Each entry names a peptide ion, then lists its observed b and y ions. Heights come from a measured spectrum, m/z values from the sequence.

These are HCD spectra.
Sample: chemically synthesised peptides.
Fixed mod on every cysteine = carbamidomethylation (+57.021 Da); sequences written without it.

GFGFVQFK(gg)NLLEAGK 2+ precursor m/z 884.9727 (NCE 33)
147.113[18] y1
204.134[56] y2
205.097[52] b2
262.119[92] b3
275.171[89] y3
404.214[66] y4
409.187[53] b4
508.255[23] b5
517.298[46] y5
567.319[8] y9++
630.382[26] y6
631.349[9] y10++
636.314[8] b6
680.883[15] y11++
744.425[66] y7
754.417[8] y12++
782.928[9] y13++
783.409[16] b13++
856.462[7] y14++
986.563[65] y8
1025.520[11] b8
1133.631[100] y9
1139.563[6] b9
1252.647[7] b10
1261.690[83] y10
1360.758[47] y11
1365.731[4] b11
1507.827[3] y12
1564.848[3] y13
1565.811[5] b13

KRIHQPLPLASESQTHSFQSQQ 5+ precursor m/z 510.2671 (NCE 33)
147.076[44] y1
268.177[1] b4++
275.135[1] y2
291.852[5] b7+++
324.203[7] b8+++
332.206[15] b5++
362.167[2] y3
380.732[19] b6++
437.275[100] b7++
485.801[25] b8++
535.346[3] b4
542.343[34] b9++
577.861[18] b10++
621.378[3] b11++
637.678[2] b17+++
663.405[7] b5
685.899[2] b12++
686.701[2] b18+++
760.458[1] b6
873.542[6] b7

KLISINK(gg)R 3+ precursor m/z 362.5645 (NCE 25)
175.119[26] y1
209.132[3] y2++
242.186[12] b2
266.154[8] y3++
322.696[5] y4++
355.270[28] b3
366.212[5] y5++
417.257[42] y2
422.754[8] y6++
442.302[100] b4
479.296[1] y7++
531.300[86] y3
555.386[17] b5
644.384[8] y4
669.429[2] b6
731.416[26] y5

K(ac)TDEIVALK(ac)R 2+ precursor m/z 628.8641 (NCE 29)
175.119[7] y1
272.160[8] b2
345.224[5] y2
387.187[8] b3
458.309[7] y3
516.230[8] b4
529.346[25] y4
628.414[100] y5
728.383[4] b6
741.498[23] y6
870.541[16] y7
985.568[21] y8
1086.615[41] y9

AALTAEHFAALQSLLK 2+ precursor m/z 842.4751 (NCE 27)
143.081[8] b2
147.113[37] y1
256.166[26] b3
260.197[57] y2
357.213[32] b4
373.281[15] y3
428.250[20] b5
460.313[36] y4
492.251[7] b10++
548.793[15] b11++
557.293[30] b6
564.332[38] y10++
588.372[28] y5
612.822[22] b12++
628.854[18] y11++
656.338[43] b13++
664.372[41] y12++
694.352[62] b7
701.456[27] y6
712.880[6] b14++
714.896[100] y13++
769.422[8] b15++
771.438[66] y14++
772.493[40] y7
806.956[16] y15++
841.420[60] b8
843.530[92] y8
912.457[41] b9
983.495[43] b10
990.598[89] y9
1096.579[39] b11
1127.657[90] y10
1224.637[25] b12
1256.700[46] y11
1311.669[17] b13
1327.737[32] y12
1424.753[18] b14
1428.785[17] y13
1537.837[20] b15

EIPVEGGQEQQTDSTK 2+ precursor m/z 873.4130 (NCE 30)
147.113[1] y1
243.134[3] b2
248.160[1] y2
335.193[4] y3
340.187[2] b3
450.219[2] y4
551.267[4] y5
654.289[4] y12++
679.326[4] y6
703.823[2] y13++
752.350[100] y14++
807.384[3] y7
936.427[5] y8
1064.485[2] y9
1121.507[5] y10
1178.528[18] y11
1307.571[15] y12
1406.639[2] y13
1503.692[5] y14

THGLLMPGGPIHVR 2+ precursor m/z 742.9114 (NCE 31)
175.119[3] y1
239.114[41] b2
274.187[2] y2
296.135[28] b3
409.219[24] b4
411.246[3] y3
416.743[2] y8++
522.303[23] b5
621.383[2] y5
653.344[16] b6
678.405[3] y6
692.388[7] y13++
735.426[5] y7
832.479[100] y8
963.519[37] y9
1076.603[29] y10
1189.687[10] y11
1246.709[49] y12

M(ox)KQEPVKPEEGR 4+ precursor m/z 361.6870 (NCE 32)
175.119[7] y1
181.095[2] y3++
232.140[27] y2
276.138[9] b2
294.143[14] y5++
304.503[8] y8+++
358.190[20] y6++
361.183[39] y3
404.196[10] b3
407.725[2] y7++
456.251[9] y8++
490.226[9] y4
533.239[2] b4
587.278[100] y5
715.373[19] y6
814.442[6] y7

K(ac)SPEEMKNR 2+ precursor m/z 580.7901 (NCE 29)
175.119[3] y1
258.145[37] b2
289.162[3] y2
403.695[2] y6++
417.257[4] y3
452.221[100] y7++
495.737[16] y8++
548.297[8] y4
613.283[2] b5
677.340[11] y5
806.383[6] y6
903.435[93] y7
990.467[11] y8

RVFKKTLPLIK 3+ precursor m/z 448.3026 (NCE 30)
147.113[98] y1
187.144[11] y3++
235.670[3] y4++
256.177[7] b2
260.197[38] y2
266.174[3] b4++
330.221[88] b5++
373.281[5] y3
380.745[14] b6++
403.245[25] b3
406.784[20] y7++
437.287[38] b7++
470.334[82] y4
485.813[14] b8++
531.340[100] b4
542.355[90] b9++
583.418[16] y5
598.898[36] b10++
659.435[12] b5
684.465[49] y6
760.483[4] b6
812.560[9] y7
873.567[16] b7

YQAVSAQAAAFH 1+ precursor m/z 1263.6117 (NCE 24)
156.077[5] y1
292.129[3] b2
303.145[5] y2
363.166[7] b3
374.182[10] y3
445.219[24] y4
462.235[7] b4
516.257[37] y5
549.267[3] b5
620.304[9] b6
644.315[23] y6
715.352[22] y7
748.362[16] b7
802.384[45] y8
819.400[35] b8
890.437[46] b9
901.453[10] y9
961.474[91] b10
972.490[24] y10
1108.542[100] b11

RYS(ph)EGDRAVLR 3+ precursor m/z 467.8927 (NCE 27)
175.119[33] y1
288.203[10] y2
307.708[64] y5++
320.172[19] b2
365.222[5] y6++
387.271[12] y3
393.733[100] y7++
458.254[50] y8++
458.309[22] y4
472.685[6] b7++
508.203[4] b8++
541.753[6] y9++
557.737[12] b9++
614.280[12] b10++
788.261[6] b6

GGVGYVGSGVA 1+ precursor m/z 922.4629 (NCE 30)
189.123[4] y2
214.119[9] b3
246.145[3] y3
271.140[32] b4
333.177[4] y4
390.198[13] y5
434.203[100] b5
489.267[38] y6
533.272[41] b6
590.293[10] b7
652.330[8] y7
677.325[10] b8
709.352[3] y8
734.347[17] b9
833.415[13] b10